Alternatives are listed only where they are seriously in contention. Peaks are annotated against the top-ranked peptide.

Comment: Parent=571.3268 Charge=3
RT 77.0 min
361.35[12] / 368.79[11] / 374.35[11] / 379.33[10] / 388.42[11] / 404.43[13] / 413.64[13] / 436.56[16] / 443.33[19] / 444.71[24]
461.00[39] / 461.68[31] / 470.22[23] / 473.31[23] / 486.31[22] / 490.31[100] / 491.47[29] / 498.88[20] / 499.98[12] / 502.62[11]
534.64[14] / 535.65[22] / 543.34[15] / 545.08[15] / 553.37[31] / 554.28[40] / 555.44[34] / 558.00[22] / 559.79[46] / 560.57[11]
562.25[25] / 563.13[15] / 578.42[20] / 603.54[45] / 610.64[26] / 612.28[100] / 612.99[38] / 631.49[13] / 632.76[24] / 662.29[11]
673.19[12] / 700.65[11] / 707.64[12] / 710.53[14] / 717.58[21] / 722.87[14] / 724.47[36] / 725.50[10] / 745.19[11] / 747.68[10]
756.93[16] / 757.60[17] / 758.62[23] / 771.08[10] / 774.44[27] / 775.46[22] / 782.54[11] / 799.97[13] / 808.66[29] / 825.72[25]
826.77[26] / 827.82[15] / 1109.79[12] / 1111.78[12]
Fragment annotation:
m/z 490.31: y4
m/z 612.28: b12²⁺
m/z 554.28: b5
m/z 461.00: b9-H2O²⁺
m/z 724.47: b7
m/z 491.47: y4 M+1
m/z 774.44: y7
m/z 473.31: y4-NH3
m/z 757.60: y14²⁺
m/z 404.43: b8-H2O²⁺
m/z 361.35: y3
m/z 725.50: b7 M+1
Sequence: TPLELAVTLGNLESVR - 99%
Mods: none | Chemical formula: C75H130N20O25 | Calculated monoisotopic mass: 1710.9516 Da | Share of listed intensity explained: 31% | Protein: Ankyrin repeat domain-containing protein 13D (Ankrd13d, Q6PD24) | Taxon: Mus musculus | Order taken from the database: T1-P2, L3-L5, A6-V7, T8-L9, G10-L12, S14-R16

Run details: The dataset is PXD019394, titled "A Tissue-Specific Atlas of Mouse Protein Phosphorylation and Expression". The sample was obtained from Mus musculus. The sample: run type: fraction series; material: brain; extract: whole proteome, in-gel tryptic digest; fraction: 6. Digestion of the proteins employed trypsin. The instrument in this experiment was LTQ Orbitrap; ions were fragmented by CID. Low-resolution MS/MS; allow 0.5 m/z on fragment masses.